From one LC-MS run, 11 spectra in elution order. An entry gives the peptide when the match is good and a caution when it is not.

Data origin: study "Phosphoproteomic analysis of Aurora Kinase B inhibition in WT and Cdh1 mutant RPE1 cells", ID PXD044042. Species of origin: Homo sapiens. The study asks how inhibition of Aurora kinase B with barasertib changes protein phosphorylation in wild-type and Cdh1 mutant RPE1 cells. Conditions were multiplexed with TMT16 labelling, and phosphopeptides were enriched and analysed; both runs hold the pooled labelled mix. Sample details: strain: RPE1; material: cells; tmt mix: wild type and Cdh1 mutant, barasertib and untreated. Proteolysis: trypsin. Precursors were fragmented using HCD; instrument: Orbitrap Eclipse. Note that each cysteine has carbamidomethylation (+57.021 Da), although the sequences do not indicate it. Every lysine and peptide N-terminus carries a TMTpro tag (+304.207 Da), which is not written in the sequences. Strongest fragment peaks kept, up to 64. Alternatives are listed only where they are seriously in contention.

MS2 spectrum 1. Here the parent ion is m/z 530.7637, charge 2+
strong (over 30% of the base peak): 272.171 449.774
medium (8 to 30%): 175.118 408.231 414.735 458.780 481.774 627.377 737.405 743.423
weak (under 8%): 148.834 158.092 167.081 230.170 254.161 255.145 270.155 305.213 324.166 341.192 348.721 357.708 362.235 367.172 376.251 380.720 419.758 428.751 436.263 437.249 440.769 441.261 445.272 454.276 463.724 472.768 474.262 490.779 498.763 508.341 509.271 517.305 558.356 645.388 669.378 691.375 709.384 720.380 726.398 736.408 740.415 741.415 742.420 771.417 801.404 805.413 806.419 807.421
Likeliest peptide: no peptide assigned

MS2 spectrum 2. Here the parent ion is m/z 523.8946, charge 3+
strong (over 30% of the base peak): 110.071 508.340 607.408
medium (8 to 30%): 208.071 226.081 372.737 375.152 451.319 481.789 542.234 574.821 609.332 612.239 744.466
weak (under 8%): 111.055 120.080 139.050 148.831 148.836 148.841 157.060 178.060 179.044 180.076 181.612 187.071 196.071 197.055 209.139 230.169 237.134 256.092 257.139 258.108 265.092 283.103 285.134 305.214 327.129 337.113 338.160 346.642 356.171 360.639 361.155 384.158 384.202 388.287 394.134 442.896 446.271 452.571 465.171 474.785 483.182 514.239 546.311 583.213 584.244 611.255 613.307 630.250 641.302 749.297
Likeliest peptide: not identified

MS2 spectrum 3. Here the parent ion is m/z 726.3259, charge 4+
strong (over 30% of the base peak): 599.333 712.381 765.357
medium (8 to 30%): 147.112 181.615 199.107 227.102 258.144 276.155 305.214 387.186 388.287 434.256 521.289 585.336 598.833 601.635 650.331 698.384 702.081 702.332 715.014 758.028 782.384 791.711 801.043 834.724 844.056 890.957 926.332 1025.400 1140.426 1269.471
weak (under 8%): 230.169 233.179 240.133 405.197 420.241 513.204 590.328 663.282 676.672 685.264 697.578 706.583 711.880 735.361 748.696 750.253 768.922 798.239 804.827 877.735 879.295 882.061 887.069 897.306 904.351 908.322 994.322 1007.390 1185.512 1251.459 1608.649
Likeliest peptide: no peptide assigned

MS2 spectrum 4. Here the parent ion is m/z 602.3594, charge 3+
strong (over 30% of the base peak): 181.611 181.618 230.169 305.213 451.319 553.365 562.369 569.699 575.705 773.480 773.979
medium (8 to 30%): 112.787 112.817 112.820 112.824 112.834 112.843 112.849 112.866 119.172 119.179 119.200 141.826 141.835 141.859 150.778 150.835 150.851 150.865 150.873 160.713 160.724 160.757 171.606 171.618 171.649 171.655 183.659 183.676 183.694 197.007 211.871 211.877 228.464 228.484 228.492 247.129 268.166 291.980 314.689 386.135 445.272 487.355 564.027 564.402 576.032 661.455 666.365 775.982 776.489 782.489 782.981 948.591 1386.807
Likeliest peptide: no confident match

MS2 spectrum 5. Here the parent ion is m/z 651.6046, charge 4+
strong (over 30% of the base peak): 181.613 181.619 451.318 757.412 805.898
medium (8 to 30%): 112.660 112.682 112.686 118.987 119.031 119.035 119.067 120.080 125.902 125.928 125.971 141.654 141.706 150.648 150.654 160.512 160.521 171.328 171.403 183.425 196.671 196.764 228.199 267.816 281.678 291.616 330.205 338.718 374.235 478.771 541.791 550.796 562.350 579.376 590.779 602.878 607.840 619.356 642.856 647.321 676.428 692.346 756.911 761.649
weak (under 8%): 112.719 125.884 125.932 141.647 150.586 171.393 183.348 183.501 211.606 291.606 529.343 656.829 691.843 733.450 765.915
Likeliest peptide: none found

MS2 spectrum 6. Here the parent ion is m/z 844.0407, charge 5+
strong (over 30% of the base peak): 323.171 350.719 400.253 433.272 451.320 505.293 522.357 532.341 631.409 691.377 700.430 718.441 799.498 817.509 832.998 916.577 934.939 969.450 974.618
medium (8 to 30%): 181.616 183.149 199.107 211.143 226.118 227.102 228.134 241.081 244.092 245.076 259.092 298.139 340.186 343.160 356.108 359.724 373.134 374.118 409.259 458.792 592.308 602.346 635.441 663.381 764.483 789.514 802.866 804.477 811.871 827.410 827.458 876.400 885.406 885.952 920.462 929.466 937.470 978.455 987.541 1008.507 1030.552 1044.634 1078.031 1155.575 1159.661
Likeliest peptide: not identified
A peptide near this m/z would explain some peaks: AEPPQCTSLAWSADGQTLFAGYTDNLVR (4+), giving 505.29: b2, 602.35: b3, 827.46: b5, 937.47: y8, 1008.51: y9, 1155.58: y10

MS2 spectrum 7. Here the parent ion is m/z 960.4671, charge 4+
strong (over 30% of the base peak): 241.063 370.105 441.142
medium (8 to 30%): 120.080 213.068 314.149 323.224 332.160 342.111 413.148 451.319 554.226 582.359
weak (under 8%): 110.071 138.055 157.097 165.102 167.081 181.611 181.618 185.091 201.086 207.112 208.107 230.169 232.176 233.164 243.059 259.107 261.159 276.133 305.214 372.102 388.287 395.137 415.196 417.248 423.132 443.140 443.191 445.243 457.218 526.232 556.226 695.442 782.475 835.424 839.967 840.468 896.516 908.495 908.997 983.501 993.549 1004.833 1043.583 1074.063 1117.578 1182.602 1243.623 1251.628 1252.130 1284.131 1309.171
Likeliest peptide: no peptide assigned

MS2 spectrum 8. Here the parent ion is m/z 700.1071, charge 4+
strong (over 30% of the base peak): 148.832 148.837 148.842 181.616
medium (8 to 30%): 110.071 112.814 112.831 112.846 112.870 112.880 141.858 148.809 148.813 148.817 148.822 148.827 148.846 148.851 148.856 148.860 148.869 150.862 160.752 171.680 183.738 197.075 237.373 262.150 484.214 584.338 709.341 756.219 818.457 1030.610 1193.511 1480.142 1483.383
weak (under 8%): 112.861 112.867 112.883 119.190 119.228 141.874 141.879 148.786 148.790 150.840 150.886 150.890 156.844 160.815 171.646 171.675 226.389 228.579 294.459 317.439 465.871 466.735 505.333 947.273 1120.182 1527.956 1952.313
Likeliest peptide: ISPDTVLHLILPES(+79.97)PGSHEESR (unlikely, 30%) or ISPDTVLHLILPESPGS(+79.97)HEESR (unlikely, 20%) or something else (possible, 50%)
Ion assignments, taking the likeliest candidate: 110.07: imm H, 262.15: y2, 484.21: y9-H3PO4^2+, 505.33: b2, 584.34: b8^2+, 818.46: b5, 1030.61: b7, 1193.51: y11-H3PO4

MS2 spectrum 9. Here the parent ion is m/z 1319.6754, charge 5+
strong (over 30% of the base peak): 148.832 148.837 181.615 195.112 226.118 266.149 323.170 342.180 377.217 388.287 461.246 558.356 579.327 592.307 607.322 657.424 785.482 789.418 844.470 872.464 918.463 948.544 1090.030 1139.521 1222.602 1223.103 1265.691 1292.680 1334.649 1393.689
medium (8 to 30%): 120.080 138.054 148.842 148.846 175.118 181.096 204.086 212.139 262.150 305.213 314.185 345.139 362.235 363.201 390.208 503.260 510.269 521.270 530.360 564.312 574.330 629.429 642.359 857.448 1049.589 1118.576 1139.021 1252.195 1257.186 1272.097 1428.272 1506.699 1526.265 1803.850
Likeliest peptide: unidentified

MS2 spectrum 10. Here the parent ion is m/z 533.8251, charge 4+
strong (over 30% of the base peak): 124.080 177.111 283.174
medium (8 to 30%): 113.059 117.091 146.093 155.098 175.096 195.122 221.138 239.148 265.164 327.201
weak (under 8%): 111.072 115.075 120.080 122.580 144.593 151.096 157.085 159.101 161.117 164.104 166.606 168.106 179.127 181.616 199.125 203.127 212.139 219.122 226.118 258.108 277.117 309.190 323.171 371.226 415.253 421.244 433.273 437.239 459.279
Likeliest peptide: unassigned

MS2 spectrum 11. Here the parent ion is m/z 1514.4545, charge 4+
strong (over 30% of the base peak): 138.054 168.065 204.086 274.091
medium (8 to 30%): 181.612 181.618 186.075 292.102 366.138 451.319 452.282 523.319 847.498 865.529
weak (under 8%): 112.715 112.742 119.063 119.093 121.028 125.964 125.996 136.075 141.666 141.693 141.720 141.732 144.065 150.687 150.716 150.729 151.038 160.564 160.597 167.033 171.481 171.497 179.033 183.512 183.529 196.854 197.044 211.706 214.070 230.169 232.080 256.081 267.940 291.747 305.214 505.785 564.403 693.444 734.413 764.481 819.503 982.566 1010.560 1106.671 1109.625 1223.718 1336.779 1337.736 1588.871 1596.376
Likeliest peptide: none found